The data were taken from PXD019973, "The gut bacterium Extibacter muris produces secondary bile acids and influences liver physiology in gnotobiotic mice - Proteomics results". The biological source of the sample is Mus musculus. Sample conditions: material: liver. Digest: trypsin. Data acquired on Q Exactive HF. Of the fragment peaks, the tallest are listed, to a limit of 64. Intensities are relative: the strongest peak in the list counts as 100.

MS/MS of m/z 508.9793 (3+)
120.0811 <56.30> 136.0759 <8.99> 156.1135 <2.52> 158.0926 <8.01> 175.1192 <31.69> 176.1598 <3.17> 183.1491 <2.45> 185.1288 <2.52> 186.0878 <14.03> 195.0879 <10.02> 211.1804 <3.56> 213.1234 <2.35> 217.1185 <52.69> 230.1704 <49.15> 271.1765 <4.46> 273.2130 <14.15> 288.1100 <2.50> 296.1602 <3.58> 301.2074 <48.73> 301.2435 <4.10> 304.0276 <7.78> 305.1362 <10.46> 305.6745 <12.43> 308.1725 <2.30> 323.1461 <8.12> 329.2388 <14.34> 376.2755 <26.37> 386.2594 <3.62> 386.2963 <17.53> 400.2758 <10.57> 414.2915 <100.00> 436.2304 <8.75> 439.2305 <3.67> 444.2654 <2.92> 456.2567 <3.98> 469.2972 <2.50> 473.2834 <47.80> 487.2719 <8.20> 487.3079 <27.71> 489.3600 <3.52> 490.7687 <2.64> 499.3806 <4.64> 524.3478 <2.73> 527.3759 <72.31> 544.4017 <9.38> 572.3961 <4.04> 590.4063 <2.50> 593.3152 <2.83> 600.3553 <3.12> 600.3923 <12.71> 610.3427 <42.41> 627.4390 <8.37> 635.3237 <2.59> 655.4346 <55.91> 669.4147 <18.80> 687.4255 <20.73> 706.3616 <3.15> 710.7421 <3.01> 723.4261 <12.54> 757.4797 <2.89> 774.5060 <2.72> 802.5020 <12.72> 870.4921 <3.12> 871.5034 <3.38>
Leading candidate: [TMT6plex]-AIIQFLHGQLR
Confidence in the match: 99%
Calculated monoisotopic mass: 1523.9139 Da
Precursor error: +1.4 ppm
Share of listed intensity explained: 69%
Protein match: Small glutamine-rich tetratricopeptide repeat-containing protein alpha (Sgta, Q8BJU0)
Location: 10-20
Cleavage: one end was not made by the enzyme
Matched peaks:
b2	414.2915
b3	527.3759
imm F	120.0811
b4	655.4346
tag ion	230.1704
b1	301.2074
y4	473.2834
y5	610.3427
y1	175.1192
a2	386.2963
a1	273.2130
internal GQ	186.0878
b5	802.5020
y6	723.4261
y5++	305.6745
internal HG	195.0879
internal LHGQ	436.2304
a4	627.4390
internal HGQ	323.1461
y1-NH3	158.0926
a3	499.3806
y2-NH3	271.1765
y4-NH3	456.2567
y7 isotope	871.5034
y7	870.4921
y5-NH3	593.3152
a5	774.5060
internal LHG	308.1725